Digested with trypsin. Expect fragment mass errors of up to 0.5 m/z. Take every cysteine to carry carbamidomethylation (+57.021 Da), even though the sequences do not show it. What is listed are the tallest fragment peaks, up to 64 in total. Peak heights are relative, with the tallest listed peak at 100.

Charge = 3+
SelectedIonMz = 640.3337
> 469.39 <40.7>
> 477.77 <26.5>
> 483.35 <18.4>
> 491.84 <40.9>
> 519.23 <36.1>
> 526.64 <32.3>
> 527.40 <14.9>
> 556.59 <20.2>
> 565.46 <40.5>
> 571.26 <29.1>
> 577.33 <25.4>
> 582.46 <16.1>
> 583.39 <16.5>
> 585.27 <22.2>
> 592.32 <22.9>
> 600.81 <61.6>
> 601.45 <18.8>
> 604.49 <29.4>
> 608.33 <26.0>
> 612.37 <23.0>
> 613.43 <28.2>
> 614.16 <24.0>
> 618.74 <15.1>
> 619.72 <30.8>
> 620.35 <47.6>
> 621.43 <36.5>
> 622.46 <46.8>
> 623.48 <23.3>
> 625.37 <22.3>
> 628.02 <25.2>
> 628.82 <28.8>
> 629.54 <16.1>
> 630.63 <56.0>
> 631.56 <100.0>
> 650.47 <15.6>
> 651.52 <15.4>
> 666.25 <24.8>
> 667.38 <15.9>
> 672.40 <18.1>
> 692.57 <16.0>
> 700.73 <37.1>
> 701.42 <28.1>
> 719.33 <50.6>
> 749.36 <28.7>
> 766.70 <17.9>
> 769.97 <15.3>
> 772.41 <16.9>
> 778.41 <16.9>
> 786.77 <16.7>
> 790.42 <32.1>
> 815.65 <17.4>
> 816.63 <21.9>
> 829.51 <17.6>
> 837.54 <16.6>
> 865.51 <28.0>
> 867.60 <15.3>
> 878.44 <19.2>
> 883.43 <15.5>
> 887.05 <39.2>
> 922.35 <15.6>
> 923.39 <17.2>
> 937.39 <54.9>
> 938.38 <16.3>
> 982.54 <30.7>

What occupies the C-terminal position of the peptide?
K (lysine).

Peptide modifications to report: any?
None.

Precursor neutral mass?
The calculation (m/z − 1.00728) × 3 returns 1917.979 Da.

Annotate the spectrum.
[(469.39, "y8(2+)"), (491.84, "b9(2+)"), (519.23, "y4"), (565.46, "b10(2+)"), (600.81, "b11(2+)"), (620.35, "y5"), (650.47, "b12(2+)"), (700.73, "b13(2+)"), (719.33, "y6"), (772.41, "y7-H2O"), (790.42, "y7"), (883.43, "b8"), (887.05, "b16(2+)"), (937.39, "y8"), (938.38, "y8 13C"), (982.54, "b9")]

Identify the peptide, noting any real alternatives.
* AKENNVNLVFAVTDEQK (high)